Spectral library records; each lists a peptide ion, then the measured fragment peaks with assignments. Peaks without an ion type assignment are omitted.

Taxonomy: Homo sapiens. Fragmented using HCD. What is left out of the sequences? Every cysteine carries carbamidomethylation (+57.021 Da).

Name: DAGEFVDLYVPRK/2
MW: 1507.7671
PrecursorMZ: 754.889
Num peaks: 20
120.081 82 imm. F
129.101 19 y1-H2O+
130.086 9 y1-NH3+
136.075 35 imm. Y
147.112 44 y1+
159.076 13 a2+
187.071 72 b2+
244.092 46 b3+
277.115 15 int(EF)
345.139 12 a4+
373.133 54 b4+
400.263 55 y3+
499.330 36 y4+
520.198 32 b5+
662.390 40 y5+
697.372 12 y12++
775.474 46 y6+
890.504 100 y7+
989.573 76 y8+
1136.634 55 y9+
Est. probability: 99%

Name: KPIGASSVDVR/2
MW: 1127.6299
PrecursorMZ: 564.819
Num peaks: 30
158.092 3 y1-NH3+
175.118 17 y1+
183.148 11 int(PI-CO)
208.143 2 b2-H2O+
209.127 3 b2-NH3+
211.143 4 int(PI)
226.154 7 b2+
257.158 4 y2-NH3+
268.164 3 int(PIG)
274.186 100 y2+
321.227 11 b3-H2O+
339.200 2 int(PIGA)
339.238 4 b3+
389.211 1 y3+
396.259 2 b4+
467.297 2 b5+
500.771 4 y10++
554.329 2 b6+
555.813 6 prec-H2O++
575.314 2 y5+
641.361 1 b7+
662.343 4 y6+
733.379 3 y7+
790.401 35 y8+
837.442 6 b9-H2O+
838.434 5 b9-NH3+
855.452 20 b9+
903.483 16 y9+
982.531 1 y10-H2O+
1000.537 21 y10+
Est. probability: 99%